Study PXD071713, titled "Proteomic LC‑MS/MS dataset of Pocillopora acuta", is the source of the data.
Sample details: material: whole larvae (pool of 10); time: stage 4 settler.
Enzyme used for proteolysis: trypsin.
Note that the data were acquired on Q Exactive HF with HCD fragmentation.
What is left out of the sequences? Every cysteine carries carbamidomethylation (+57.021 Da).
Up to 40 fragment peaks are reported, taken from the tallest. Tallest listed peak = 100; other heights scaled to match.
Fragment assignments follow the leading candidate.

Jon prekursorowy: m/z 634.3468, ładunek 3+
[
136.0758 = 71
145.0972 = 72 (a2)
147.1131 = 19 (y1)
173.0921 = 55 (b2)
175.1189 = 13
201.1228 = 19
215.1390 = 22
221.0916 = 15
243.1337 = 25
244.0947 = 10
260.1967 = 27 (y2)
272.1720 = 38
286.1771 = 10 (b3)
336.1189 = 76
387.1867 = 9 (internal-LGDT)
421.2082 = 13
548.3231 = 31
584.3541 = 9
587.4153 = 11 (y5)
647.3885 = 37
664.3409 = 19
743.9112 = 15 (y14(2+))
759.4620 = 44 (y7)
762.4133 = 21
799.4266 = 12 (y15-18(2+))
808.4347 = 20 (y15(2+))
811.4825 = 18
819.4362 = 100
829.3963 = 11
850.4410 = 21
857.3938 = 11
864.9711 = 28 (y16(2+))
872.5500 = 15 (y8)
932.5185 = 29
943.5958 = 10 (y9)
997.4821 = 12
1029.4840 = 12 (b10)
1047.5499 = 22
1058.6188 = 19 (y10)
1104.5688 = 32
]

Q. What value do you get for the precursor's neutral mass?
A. 1900.019 Da, the result of (m/z minus 1.00728) times 3.

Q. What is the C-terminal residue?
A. Residue: lysine (K).

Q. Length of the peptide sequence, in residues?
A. Its length is 18 residues.

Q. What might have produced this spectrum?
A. TALENEGKDALGDTLIIK, probability 0.99

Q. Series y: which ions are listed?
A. y1, y2, y5, y7, y8, y9, y10, y14, y15 and y16.